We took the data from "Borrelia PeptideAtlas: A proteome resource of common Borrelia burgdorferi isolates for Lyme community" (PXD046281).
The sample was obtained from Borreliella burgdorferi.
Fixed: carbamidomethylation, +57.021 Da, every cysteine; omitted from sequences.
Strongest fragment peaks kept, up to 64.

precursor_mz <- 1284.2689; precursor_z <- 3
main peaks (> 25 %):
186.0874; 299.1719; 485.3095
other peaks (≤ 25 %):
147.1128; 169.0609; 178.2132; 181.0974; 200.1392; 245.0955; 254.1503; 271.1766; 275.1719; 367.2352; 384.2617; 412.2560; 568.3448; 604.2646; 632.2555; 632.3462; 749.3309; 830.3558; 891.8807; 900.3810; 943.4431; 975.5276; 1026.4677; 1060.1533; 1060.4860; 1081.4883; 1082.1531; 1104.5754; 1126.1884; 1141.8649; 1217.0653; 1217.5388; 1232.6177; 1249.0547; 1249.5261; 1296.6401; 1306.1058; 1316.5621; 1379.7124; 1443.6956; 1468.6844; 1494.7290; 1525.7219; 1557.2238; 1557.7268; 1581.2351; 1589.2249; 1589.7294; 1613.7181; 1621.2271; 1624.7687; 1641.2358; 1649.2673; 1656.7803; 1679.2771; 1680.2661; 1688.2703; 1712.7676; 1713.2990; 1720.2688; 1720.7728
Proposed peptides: none found
Observed mass: 3849.785 Da